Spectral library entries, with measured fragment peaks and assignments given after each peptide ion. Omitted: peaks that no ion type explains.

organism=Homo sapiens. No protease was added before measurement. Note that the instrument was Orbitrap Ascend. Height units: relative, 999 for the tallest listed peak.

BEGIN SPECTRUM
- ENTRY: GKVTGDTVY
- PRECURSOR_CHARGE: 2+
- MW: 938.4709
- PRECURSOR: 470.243
Ion m/z  relative abundance  annotation
136.076  213  Y immonium
182.081  336  y1
186.124  41  b2
267.182  27  b3-H2O
274.103  27  int TGD
281.149  22  y2
285.192  34  b3
368.228  999  b4-H2O
373.173  22  int VTGD
386.240  34  b4
540.277  42  b6-H2O
558.290  70  b6
641.326  136  b7-H2O
659.336  218  b7
730.411  76  a8
740.396  122  b8-H2O
758.405  199  b8
END SPECTRUM
Probability: 99%

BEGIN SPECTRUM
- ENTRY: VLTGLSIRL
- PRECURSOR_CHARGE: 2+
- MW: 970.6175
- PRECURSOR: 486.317
Ion m/z  relative abundance  annotation
132.102  21  y1
173.129  23  int LS-CO
185.165  293  a2
187.144  43  int LT-CO
201.124  17  int LS
213.160  88  b2
215.140  61  int LT
353.218  18  b4-H2O
371.232  28  b4
401.286  23  y3
488.320  148  y4
601.404  81  y5
658.425  244  y6
741.463  17  y7-H2O
759.473  999  y7
854.548  128  y8-H2O
872.556  88  y8
END SPECTRUM
Probability: 99%

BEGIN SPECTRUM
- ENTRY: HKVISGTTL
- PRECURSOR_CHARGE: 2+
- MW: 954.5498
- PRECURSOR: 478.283
Ion m/z  relative abundance  annotation
110.070  382  H immonium
132.102  140  y1
215.140  105  y2-H2O
233.150  629  y2
266.161  111  b2
362.212  104  b7 2+
365.229  93  b3
622.370  128  b6
695.423  176  a7
705.403  616  b7-H2O
723.415  555  b7
806.455  999  b8-H2O
824.463  496  b8
955.555  761  prec
END SPECTRUM
Probability: 99%

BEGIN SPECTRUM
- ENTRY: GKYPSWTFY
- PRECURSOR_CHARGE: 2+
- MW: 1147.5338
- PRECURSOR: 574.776
Ion m/z  relative abundance  annotation
120.081  999  F immonium
136.076  789  Y immonium
159.092  124  W immonium
182.081  631  y1
186.124  133  b2
329.150  455  y2
331.175  165  b3-H2O
349.187  106  b3
719.354  86  b6
802.391  203  b7-H2O
820.399  251  b7
949.457  85  b8-H2O
967.464  262  b8
END SPECTRUM
Probability: 99%